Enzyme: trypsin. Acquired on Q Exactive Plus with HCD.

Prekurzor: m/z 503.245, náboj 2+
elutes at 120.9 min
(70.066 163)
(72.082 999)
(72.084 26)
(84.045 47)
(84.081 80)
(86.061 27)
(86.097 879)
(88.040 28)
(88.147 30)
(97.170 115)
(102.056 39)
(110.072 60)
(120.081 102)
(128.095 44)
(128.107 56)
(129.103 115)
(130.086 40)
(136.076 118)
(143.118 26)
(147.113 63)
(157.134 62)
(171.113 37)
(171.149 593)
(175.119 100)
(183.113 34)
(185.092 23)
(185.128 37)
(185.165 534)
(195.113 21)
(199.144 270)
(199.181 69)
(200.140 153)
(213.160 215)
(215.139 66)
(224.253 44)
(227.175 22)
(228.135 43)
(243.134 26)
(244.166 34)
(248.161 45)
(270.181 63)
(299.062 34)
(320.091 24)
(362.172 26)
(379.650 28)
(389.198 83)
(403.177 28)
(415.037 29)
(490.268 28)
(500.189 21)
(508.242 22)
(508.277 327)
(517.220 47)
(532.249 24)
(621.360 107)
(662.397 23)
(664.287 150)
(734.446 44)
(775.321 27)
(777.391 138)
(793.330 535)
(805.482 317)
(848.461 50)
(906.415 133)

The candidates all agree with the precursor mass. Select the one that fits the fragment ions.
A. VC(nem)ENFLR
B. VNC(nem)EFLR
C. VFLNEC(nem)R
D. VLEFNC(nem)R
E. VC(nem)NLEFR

D.

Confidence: confident, 99%
Fragment matches: {"V immonium": 72.08, "L/I immonium": 86.10, "y5": 793.33, "a2": 185.17, "b2": 213.16, "y4": 664.29, "y6": 906.42, "F immonium": 120.08, "y1": 175.12, "LE-CO internal": 215.14, "E-H2O immonium": 84.05, "y3": 517.22, "E immonium": 102.06, "y2": 403.18, "y5-H2O": 775.32, "LE internal": 243.13, "y3-NH3": 500.19}
Probable co-eluting peptide: VVAILPYTK (2+, m/z 502.31): y1 147.11, b2 199.14, y2 248.16, b3 270.18, y4 508.28, y5 621.36, y6 734.45, y7 805.48